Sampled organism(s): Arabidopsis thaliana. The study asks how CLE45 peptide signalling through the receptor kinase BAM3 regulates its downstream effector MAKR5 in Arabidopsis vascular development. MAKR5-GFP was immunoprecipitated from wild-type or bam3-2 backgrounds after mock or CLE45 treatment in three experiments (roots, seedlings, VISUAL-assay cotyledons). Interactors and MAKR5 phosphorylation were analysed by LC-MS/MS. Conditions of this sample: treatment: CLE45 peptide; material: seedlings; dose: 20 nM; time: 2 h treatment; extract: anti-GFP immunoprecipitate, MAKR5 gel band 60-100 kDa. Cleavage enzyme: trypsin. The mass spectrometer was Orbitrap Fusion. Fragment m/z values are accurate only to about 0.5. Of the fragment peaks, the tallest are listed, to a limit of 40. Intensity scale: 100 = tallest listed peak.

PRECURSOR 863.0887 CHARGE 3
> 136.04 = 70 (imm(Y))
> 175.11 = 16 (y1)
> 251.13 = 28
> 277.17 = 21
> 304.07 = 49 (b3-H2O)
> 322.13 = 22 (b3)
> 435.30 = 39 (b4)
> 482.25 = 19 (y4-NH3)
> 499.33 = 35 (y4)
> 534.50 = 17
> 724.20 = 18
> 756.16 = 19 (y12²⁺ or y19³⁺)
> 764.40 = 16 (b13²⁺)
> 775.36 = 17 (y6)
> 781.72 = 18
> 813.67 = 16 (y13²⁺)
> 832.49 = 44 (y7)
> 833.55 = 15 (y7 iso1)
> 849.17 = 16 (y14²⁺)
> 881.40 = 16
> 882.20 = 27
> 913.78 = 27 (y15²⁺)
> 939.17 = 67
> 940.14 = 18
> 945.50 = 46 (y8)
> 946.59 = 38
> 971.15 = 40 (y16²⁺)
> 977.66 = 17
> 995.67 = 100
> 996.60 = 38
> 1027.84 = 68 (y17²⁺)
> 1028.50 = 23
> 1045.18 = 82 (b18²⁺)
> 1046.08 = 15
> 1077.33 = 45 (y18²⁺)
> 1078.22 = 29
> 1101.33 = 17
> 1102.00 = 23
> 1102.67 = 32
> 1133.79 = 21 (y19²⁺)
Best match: ASYLVLDEADRM[Oxidation]FDLGFEPQVR [very strong, 99%]
Chemical formula: C115H175N29O37S; Calculated monoisotopic mass: 2586.2424 Da; Precursor mass error: +0.7 ppm; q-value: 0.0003; Observed mass: 2586.244 Da; Order taken from the database: A1-Y3, D10-F13, F17-E18, P19-V21